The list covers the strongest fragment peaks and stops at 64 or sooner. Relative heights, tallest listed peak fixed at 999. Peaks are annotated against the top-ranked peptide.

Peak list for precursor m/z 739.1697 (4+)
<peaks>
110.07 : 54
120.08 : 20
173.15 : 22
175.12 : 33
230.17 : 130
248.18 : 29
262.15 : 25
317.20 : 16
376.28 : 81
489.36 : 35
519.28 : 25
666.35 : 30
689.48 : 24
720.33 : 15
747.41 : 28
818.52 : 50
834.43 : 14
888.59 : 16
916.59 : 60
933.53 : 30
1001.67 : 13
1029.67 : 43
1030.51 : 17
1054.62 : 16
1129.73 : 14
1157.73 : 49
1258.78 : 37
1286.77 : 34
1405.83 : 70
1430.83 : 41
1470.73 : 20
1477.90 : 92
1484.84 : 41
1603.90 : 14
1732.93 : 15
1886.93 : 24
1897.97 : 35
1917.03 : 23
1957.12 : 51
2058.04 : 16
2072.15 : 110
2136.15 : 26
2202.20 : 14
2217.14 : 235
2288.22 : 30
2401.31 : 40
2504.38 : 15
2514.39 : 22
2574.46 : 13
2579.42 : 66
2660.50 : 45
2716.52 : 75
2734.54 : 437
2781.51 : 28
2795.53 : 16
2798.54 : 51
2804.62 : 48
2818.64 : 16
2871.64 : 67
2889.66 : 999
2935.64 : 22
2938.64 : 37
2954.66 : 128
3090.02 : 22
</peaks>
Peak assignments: 230.17 is cleaved tag; 317.20 is b1; 376.28 is y1; 489.36 is y2; 689.48 is y4; 818.52 is y5; 888.59 is a4; 916.59 is b4; 1001.67 is a5; 1029.67 is b5; 1129.73 is a6; 1157.73 is b6; 1258.78 is a7; 1286.77 is b7; 1405.83 is y8; 1484.84 is b9-CH4SO; 1603.90 is y10-CH4SO; 1732.93 is y11-CH4SO; 1957.12 is b11-CH4SO; 2072.15 is b12-CH4SO; 2136.15 is b12; 2288.22 is b14-CH4SO; 2401.31 is b15-CH4SO; 2514.39 is b16-CH4SO
Candidate: (+229.16)-SLK(+229.16)ELQEM(+15.99)DK(+229.16)DDESLIK(+229.16) (prob. 90%)
Modifications: a TMT 6/10/11-plex tag on the N-terminus, a TMT 6/10/11-plex tag on K3, oxidation on M8, a TMT 6/10/11-plex tag on K10 and a TMT 6/10/11-plex tag on K17; Chemical formula: C117[13C]16H225N25[15N]4O42S; Error: -0.1 ppm; Matched intensity: 26%; Cleavages seen: 10 of 16; Taxon: Homo sapiens; Stretches of unproven order: L2-E4, M8-D9, K10-D12, S14-L15

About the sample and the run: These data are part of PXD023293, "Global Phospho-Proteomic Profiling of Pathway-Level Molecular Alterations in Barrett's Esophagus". The sample analysed here came from Homo sapiens. Conditions of this sample: material: esophageal biopsy; multiplexed: Barrett's esophagus, paired adjacent normal and non-Barrett's control biopsies. The sample was digested using trypsin. The peptides were measured on Q Exactive HF-X. The software merged each recognised isotope cluster into one peak at charge 1.